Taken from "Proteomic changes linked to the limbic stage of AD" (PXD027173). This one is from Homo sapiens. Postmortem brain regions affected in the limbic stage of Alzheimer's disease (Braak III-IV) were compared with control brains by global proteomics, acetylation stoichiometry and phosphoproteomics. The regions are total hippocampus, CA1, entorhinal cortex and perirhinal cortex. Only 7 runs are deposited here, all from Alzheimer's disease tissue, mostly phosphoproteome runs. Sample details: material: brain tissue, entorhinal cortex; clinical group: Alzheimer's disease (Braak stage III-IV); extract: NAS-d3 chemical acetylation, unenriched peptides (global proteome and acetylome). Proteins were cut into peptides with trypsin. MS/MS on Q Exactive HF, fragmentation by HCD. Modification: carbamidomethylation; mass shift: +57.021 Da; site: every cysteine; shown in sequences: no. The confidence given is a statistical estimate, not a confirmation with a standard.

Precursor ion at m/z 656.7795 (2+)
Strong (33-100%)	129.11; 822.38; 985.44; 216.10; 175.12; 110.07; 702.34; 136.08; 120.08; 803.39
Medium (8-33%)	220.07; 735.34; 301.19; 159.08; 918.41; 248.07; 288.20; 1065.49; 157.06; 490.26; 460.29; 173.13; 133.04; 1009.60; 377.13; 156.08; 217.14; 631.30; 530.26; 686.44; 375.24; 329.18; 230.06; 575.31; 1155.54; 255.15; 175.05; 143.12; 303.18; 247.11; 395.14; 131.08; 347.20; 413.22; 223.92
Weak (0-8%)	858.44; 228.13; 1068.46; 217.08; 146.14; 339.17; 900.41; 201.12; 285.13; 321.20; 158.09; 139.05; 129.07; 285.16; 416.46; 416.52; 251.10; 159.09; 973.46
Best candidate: CSFDTPDDSIR (near certain, 99%)
Mods: only the fixed ones
Formula: C53H81N15O22S
Calculated mass: 1311.5401 Da
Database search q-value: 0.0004
Observed mass: 1311.544 Da
Residues whose order the peaks leave open: C1-S2, P6-D7
Peak labels: Imm-F (120.08); a1 (133.04); y1-NH3 (158.09); y1 (175.12); a2 (220.07); b2-H2O (230.06); b2 (248.07); y2 (288.20); y3 (375.24); b3-H2O (377.13); b3 (395.14); y4 (490.26); y6 (702.34); y7 (803.39); y8-H2O (900.41); y8 (918.41); y9 (1065.49)